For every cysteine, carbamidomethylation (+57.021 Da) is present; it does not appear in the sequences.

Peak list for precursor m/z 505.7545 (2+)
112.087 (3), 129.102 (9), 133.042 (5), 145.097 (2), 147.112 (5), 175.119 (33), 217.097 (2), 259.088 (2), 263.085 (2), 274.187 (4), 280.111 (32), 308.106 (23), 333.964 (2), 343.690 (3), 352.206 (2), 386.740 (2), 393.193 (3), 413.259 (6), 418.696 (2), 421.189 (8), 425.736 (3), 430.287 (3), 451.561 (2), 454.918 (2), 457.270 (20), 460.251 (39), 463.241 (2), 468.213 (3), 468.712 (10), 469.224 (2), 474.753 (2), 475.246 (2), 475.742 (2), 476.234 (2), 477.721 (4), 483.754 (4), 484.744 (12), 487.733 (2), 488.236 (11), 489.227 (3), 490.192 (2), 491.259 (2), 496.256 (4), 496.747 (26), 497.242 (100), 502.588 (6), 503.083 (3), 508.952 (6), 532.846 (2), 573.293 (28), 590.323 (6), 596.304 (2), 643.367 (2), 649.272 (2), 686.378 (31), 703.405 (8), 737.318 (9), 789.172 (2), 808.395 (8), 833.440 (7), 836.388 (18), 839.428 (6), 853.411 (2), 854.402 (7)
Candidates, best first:
* CFICRVR (confidence 0.99)
Modified residues: only the fixed ones
Formula: C42H71N15O10S2
Calculated monoisotopic mass: 1009.4950 Da
Precursor error: -0.5 ppm
Matched intensity: 65%
Precursor neutral mass: 1009.494 Da
Residues whose order the peaks leave open: none
Fragment assignments: 112.087 is imm. R-NH3, 133.042 is a1, 175.119 is y1, 274.187 is y2, 280.111 is a2, 308.106 is b2, 343.690 is y5-NH3 2+, 352.206 is y5 2+, 393.193 is a3, 413.259 is y3-NH3, 418.696 is b6 2+, 421.189 is b3, 425.736 is y6 2+, 430.287 is y3, 496.747 is prec-H2O 2+, 497.242 is prec-NH3 2+, 573.293 is y4-NH3, 590.323 is y4, 686.378 is y5-NH3, 703.405 is y5, 737.318 is b5, 808.395 is a6, 833.440 is y6-NH3, 836.388 is b6

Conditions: Experimental condition: run type: standard. The data were collected using HCD fragmentation. The peptides are synthetic standards.